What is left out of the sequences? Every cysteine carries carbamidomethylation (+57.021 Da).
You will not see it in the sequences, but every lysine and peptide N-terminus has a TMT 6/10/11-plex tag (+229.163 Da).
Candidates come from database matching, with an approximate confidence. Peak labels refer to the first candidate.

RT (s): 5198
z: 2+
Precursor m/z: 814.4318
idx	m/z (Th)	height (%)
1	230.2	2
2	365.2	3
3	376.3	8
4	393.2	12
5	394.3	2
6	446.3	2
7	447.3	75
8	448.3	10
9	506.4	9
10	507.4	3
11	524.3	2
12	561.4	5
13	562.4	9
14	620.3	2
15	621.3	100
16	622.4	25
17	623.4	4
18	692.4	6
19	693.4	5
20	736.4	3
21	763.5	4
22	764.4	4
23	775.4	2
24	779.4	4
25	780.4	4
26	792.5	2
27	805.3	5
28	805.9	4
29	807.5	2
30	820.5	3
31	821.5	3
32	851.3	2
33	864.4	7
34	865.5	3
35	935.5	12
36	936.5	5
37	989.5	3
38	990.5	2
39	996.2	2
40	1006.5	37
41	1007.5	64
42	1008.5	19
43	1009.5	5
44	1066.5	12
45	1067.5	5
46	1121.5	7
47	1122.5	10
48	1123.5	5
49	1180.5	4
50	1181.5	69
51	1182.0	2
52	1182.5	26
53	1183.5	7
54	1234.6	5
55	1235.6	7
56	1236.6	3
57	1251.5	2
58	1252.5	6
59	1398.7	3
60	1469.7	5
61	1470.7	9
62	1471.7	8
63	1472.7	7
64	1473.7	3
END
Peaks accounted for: 376.3 = y1 | 447.3 = y2 | 562.4 = y3 | 693.4 = y4 | 1007.5 = y7 | 1122.5 = y8 | 393.2 = b1 | 506.4 = b2 | 621.3 = b3 | 807.5 = b4 | 864.4 = b5 | 935.5 = b6 | 1066.5 = b7 | 1181.5 = b8 | 1252.5 = b9 | 989.5 = y7-H2O | 1234.6 = b9-H2O | 365.2 = a1 | 779.4 = a4 | 394.3 = b1 13C | 448.3 = y2 13C | 507.4 = b2 13C | 622.4 = b3 13C | 865.5 = b5 13C | 936.5 = b6 13C | 1008.5 = y7 13C | 1067.5 = b7 13C | 1123.5 = y8 13C
Top hit: YLDWGAMN[Deamidated]AK
Match confidence: 0.99
Elemental formula: C69[13C]8H116N14[15N]2O20S
Theoretical neutral mass: 1626.8482 Da
Error: +0.5 ppm
Intensity explained: 71%
Bond coverage: 9 of 9
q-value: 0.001
Order not shown by the fragments: none

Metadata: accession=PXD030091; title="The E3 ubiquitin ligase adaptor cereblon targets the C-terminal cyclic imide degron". The study's record names Homo sapiens and Bos taurus. The sample: material: eye lens; extract: tryptic peptides, high-pH reversed-phase fraction; fraction: 4. The digest was prepared with trypsin. The peptide ions were fragmented by CID; the mass spectrometer was Orbitrap Fusion Lumos. MS2 resolution: low (0.5 m/z tolerance).